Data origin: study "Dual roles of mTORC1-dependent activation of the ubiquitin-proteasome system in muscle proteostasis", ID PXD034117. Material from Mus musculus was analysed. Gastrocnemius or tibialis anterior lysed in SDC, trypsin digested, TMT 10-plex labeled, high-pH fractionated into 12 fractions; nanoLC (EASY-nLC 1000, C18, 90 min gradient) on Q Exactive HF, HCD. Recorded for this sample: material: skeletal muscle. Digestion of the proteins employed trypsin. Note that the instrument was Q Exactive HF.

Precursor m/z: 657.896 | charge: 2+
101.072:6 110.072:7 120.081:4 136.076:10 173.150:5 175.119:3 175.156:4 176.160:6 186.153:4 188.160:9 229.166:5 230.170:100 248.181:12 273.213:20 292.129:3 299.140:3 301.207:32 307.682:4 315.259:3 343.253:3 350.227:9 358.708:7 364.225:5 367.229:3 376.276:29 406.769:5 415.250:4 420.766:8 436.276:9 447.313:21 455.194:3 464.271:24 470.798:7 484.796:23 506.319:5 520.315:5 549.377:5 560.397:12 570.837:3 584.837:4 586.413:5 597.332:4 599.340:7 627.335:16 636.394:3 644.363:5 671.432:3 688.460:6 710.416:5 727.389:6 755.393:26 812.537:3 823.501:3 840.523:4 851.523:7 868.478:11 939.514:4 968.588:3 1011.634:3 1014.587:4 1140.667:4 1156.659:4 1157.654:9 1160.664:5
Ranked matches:
* (tmt)-AYYQLAK(tmt), probability 99%
Mods: a TMT 6/10/11-plex tag on the N-terminus and a TMT 6/10/11-plex tag on K7
Molecular formula: C57[13C]8H101N11[15N]2O15
Calculated mass: 1313.7749 Da
Backbone bonds with an ion: 6 of 6
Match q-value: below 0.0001
Protein: DnaJ homolog subfamily A member 3, mitochondrial (Dnaja3, Q99M87)
Residues: 112-118
Order taken from the database: none
Interpreted peaks:
101.072	immonium Q
136.076	immonium Y
230.170	intact tag
273.213	a1
292.129	int. YQ
301.207	b1
376.276	y1
436.276	a2
447.313	y2
455.194	int. YYQ
464.271	b2
560.397	y3
599.340	a3
627.335	b3
671.432	y4-NH3
688.460	y4
755.393	b4
851.523	y5
868.478	b5
939.514	b6
1014.587	y6